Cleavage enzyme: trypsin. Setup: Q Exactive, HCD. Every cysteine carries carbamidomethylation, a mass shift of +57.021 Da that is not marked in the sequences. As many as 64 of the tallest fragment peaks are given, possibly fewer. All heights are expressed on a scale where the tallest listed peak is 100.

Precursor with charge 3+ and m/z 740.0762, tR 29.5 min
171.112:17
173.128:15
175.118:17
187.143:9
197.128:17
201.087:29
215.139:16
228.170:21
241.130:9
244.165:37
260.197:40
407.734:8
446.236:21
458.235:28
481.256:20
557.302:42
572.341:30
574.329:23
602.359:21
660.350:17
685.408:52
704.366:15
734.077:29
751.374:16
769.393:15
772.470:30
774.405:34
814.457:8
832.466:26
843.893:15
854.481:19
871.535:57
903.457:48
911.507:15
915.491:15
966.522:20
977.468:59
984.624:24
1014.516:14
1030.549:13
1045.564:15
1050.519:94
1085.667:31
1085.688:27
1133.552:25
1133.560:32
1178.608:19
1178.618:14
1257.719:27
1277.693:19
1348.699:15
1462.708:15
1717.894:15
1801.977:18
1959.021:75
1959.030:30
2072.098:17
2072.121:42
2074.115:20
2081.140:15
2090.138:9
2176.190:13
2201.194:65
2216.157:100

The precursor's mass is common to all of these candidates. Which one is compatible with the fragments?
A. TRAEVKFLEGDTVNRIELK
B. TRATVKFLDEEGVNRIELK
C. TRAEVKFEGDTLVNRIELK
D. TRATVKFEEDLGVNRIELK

C
Matches among the b and y ions: 10 for A, 6 for B, 15 for C and 6 for D.

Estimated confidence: 0.99
Assigned peaks: y(2) = 260.20 | y(6) = 772.47 | y(7) = 871.54 | y(8) = 984.62 | y(9) = 1085.67 | y(11) = 1257.72 | b(4) = 458.24 | b(5) = 557.30 | b(6) = 685.41 | b(7) = 832.47 | b(8)²⁺ = 481.26 | b(10) = 1133.56 | b(16)²⁺ = 915.49 | b(17) = 1959.03 | b(18) = 2072.12 | b(2)-NH3 = 241.13 | b(7)-H2O = 814.46 | b(7)-H2O²⁺ = 407.73 | precursor-H2O³⁺ = 734.08